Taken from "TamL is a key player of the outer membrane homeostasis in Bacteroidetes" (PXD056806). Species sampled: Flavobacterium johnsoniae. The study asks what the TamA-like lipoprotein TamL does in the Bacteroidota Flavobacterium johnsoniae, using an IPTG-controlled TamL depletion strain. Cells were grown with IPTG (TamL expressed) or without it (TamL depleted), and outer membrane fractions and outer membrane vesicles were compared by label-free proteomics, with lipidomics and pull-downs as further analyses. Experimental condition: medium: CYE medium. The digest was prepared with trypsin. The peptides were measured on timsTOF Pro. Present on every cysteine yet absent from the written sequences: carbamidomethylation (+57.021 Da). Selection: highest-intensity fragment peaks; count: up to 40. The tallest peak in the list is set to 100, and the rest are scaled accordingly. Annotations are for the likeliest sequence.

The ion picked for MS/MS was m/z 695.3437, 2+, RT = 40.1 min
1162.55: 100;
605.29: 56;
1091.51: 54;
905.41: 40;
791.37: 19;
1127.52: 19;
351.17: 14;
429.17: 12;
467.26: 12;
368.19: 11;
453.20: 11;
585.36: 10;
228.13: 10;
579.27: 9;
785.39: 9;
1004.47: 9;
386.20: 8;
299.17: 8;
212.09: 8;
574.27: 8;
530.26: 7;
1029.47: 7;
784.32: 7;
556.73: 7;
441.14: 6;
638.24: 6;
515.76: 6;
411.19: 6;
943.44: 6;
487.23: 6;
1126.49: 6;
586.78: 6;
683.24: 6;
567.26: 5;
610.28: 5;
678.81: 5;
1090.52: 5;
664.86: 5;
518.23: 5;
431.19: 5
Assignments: 605.29 y(5), 791.37 y(6) +W, 905.41 y(7) +N, 453.20 y(7)(2+), 1004.47 y(8) +V, 1091.51 y(9) +S, 1162.55 y(10) +A, 228.13 b(2) +NI, 299.17 b(3) +A, 386.20 b(4) +S, 785.39 b(7) +VNW, 368.19 b(4)-18, 467.26 b(5)-18, 487.23 int SVNW
Peptide: NIASVNWNENTK
Estimated confidence: 0.99
Next best: none
Theoretical neutral mass: 1388.6684 Da
Precursor error: +3.2 ppm
Intensity explained: 65%
Backbone bonds with an ion: 6 of 11
From protein: DUF3347 domain-containing protein (Fjoh_3064, A5FFD9)
Position in protein: 53-64
Species: Flavobacterium johnsoniae
Precursor neutral mass: 1388.673 Da
Stretches of unproven order: N1-I2, N8-K12